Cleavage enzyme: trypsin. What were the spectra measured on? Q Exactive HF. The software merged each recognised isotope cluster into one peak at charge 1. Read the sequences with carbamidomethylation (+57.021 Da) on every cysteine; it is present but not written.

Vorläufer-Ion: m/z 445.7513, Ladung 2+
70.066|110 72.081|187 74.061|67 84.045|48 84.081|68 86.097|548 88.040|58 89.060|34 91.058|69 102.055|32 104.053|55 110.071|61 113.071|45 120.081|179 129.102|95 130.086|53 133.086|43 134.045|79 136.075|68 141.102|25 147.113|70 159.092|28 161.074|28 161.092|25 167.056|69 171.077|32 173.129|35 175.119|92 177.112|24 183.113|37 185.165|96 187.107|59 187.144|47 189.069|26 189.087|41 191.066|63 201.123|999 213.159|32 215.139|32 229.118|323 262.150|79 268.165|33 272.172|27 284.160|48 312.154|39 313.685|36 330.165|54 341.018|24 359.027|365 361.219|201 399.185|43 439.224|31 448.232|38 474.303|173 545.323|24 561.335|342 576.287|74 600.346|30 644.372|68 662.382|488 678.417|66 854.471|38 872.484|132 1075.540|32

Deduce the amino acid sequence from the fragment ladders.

The precursor is at m/z 445.7513, its charge is 2+, and its neutral mass is 889.488 Da.

y series, read from the C-terminus, beginning at water plus a proton (19.018):
y1 175.119: +156.101 = R
y2 262.150: +87.031 = S
y3 361.219: +99.069 = V
y4 474.303: +113.084 = L/I
y5 561.335: +87.032 = S
y6 662.382: +101.047 = T
The gap from the last y ion to the whole peptide (MH+) is 228.11, which corresponds to tentatively D + L/I, or E + V, order unknown

b ions in order from the N-terminus, measured from a proton (1.007):
b2 229.118: +228.111 = tentatively D + L/I, or E + V, or M + P, order unknown
b3 330.165: +101.047 = T

The steps fix [228.111]TSLVSR, where a mass stands for residues that they leave open. L stands for leucine or isoleucine, which have the same mass.

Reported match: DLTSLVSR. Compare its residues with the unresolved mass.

Gap 228.111 -> DL (228.111)
Peptide mass: 889.487 Da (calculated).

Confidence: 99%
Fragment assignments:
72.08 imm V
74.06 imm T
86.10 imm L/I
88.04 a1
161.09 internal TS-CO
171.08 internal TS-H2O
175.12 y1
185.17 internal LV-CO
187.11 internal VS
187.14 internal LT-CO
189.09 internal TS
201.12 a2
213.16 internal LV
215.14 internal LT
229.12 b2
262.15 y2
312.15 b3-H2O
330.17 b3
361.22 y3
399.19 b4-H2O
474.30 y4
561.34 y5
644.37 y6-H2O
662.38 y6